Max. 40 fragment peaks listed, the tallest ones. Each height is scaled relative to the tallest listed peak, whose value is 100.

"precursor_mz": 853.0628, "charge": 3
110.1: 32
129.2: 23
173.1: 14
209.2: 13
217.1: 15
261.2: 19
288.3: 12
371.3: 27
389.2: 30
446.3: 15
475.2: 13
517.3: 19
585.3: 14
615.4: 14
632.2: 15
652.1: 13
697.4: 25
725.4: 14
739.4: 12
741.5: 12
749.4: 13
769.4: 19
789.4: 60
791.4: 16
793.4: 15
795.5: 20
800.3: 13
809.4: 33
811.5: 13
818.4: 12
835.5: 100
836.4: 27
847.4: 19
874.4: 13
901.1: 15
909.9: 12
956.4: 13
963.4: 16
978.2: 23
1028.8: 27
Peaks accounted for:
110.1  immonium H
129.2  y1-H2O
173.1  b2
261.2  y2
288.3  b3
389.2  y3 or b4
446.3  y4
517.3  y5
585.3  b6-H2O
632.2  y6
769.4  y7
793.4  b8-H2O
811.5  b8
847.4  p-H2O^3
909.9  y17^2
963.4  y9
978.2  y18^2
1028.8  y19^2
Match: ATDTLTHATAHAHEHGHHDAGQNK
Probability: 99%
Alternatives: none found
Calculated mass: 2556.1603 Da | Precursor mass error: +2.5 ppm | Cleavages seen: 12 of 23 | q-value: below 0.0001 | Neutral mass: 2556.167 Da | Residues whose order the peaks leave open: A1-T2, T4-L5, T9-H15, G16-H17, G21-Q22, N23-K24

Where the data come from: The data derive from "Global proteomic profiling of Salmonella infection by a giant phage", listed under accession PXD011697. Organism(s): Salmonella phage SPN3US. Recorded for this sample: material: cells; medium: M9CA medium with glucose. Protease used: trypsin. The measurements were made on Orbitrap Fusion Lumos. MS2 resolution: low (0.5 m/z tolerance).